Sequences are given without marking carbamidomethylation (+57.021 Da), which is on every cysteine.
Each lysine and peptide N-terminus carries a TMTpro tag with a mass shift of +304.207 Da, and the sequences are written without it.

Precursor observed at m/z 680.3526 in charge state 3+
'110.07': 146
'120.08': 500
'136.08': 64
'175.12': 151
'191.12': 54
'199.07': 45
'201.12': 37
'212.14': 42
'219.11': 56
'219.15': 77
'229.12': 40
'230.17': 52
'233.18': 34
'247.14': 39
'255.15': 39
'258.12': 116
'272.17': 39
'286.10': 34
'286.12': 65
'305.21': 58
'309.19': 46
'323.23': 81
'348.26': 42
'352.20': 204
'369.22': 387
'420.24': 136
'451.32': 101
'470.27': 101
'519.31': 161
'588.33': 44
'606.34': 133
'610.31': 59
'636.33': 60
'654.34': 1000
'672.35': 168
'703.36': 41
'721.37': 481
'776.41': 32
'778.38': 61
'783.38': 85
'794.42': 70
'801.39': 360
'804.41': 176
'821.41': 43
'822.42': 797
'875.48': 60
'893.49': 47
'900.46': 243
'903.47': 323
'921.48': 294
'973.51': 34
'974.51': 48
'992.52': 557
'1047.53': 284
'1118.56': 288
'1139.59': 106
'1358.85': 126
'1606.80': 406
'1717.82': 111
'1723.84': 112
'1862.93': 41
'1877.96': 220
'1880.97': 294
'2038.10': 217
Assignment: DVSDTVAFVEW(ox)TPPR
Reliability: high, 90%
Modified residues: oxidation on W11
Mass error: +1.4 ppm
Share of listed intensity explained: 74%
Protein match: Tenascin-R (Tnr, Q05546)
Protein positions: 513-527
Organism: Rattus norvegicus
Observed mass: 2038.036 Da
What each peak is: {"120.08": "immonium F", "175.12": "y1", "191.12": "AF-CO internal", "201.12": "TV internal", "219.11": "AF internal", "219.15": "FV-CO internal", "229.12": "VE internal", "247.14": "FV internal", "255.15": "y2-NH3", "272.17": "y2", "305.21": "intact tag", "352.20": "y3-NH3", "369.22": "y3", "420.24": "b1", "470.27": "y4", "519.31": "b2", "588.33": "b3-H2O", "606.34": "b3", "654.34": "y5-H2O", "672.35": "y5", "703.36": "b4-H2O", "721.37": "b4", "783.38": "y6-H2O", "794.42": "a5", "801.39": "y6", "804.41": "b5-H2O", "822.42": "b5", "893.49": "a6", "900.46": "y7", "903.47": "b6-H2O", "921.48": "b6", "974.51": "b7-H2O", "992.52": "b7", "1047.53": "y8", "1118.56": "y9", "1139.59": "b8"}

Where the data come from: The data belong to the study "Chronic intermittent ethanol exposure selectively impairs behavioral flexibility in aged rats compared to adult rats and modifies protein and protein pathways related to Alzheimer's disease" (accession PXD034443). The sample originates from Rattus norvegicus. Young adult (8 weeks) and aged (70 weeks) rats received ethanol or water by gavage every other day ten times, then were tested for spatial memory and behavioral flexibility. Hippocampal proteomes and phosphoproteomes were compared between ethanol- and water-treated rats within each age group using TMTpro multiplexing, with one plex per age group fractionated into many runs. Recorded for this sample: material: hippocampus; time: aged (70 weeks old at start); tmt mix: ethanol gavage and water gavage rats; fraction: 16. The digesting enzyme was trypsin. What were the spectra measured on? Q Exactive HF.